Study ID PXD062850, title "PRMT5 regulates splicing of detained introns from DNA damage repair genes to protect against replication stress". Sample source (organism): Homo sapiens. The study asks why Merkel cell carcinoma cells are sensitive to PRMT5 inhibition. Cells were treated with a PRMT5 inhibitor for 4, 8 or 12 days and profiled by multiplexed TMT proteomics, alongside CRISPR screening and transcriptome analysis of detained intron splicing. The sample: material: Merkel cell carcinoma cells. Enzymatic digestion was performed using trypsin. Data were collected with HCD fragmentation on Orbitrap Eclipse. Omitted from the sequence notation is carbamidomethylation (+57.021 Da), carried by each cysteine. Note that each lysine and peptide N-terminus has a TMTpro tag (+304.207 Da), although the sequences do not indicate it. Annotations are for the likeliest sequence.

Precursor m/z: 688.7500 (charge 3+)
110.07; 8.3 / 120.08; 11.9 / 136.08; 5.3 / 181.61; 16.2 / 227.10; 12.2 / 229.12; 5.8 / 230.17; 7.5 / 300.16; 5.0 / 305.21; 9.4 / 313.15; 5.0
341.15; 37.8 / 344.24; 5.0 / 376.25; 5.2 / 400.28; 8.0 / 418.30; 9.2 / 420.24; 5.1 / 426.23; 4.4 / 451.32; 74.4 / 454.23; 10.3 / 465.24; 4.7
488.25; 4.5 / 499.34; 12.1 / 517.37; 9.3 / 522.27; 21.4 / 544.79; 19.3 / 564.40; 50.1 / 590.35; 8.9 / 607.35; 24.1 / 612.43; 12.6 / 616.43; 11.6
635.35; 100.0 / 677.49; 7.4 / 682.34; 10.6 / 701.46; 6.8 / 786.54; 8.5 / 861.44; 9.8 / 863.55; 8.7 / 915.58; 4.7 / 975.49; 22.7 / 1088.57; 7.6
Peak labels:
m/z 451.32: y1
m/z 564.40: y2
m/z 701.46: y3
m/z 418.30: b1
m/z 517.37: b2
m/z 616.43: b3
m/z 786.54: b5
m/z 915.58: b6
m/z 300.16: int AVE
m/z 110.07: Imm-H
m/z 120.08: Imm-F
m/z 305.21: cleaved tag
Top candidate: LVVAVEEAFTHIK (99%)
Chemical formula: C84[13C]14H160N18[15N]4O25 | Calculated monoisotopic mass: 2063.2276 Da | Explained intensity: 34% | Cleavages seen: 8 of 12 | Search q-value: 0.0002 | Protein match: Vang-like protein 2 (VANGL2, Q9ULK5) | Organism: Homo sapiens | Order not fixed by the main ion series: A4-V5, E7-T10